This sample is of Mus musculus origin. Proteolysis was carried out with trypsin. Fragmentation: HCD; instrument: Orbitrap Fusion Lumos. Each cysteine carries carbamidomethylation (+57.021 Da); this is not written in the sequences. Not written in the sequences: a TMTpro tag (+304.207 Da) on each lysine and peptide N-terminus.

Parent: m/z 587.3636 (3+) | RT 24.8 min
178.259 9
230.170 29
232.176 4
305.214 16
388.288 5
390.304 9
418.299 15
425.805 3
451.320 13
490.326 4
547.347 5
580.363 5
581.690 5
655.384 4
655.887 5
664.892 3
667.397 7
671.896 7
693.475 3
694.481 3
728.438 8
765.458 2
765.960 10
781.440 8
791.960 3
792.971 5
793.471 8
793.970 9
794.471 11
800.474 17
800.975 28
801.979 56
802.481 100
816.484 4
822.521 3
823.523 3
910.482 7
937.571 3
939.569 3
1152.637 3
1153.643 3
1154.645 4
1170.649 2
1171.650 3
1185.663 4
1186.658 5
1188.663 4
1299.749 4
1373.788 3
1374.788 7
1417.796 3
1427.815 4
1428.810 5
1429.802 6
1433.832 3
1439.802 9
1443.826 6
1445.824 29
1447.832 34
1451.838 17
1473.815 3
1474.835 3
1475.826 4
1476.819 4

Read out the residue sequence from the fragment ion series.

With a charge of 3+, the precursor at m/z 587.3636 amounts to 1759.069 Da as a neutral molecule.

y ladder from the C-terminus, baseline water + proton = 19.018:
y1 451.320: +432.302 = K(+304.21)
y2 580.363: +129.043 = E
y3 667.397: +87.034 = S
y4 781.440: +114.043 = N
y5 910.482: +129.042 = E
The whole peptide (MH+) lies 849.59 above the last y ion, matching maybe K(+304.21) + L/I, after taking off the terminal +304.21; order not shown

So far the sequence reads <849.59>ENSEK, with masses in place of the unread parts.

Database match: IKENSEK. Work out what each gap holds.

- [TMTpro]-IK[TMTpro]: calculated 849.593, observed 849.59
The peptide's calculated mass is 1759.066 Da.

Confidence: 0.98
Assignments: 451.320 -> y1 | 580.363 -> y2 | 667.397 -> y3 | 781.440 -> y4 | 910.482 -> y5 | 671.896 -> y6^2 | 418.299 -> b1 | 425.805 -> b2^2 | 490.326 -> b3^2 | 547.347 -> b4^2 | 655.384 -> b6^2 | 390.304 -> a1 | 581.690 -> prec-NH3^3 | 305.214 -> intact tag | 655.887 -> b6^2+i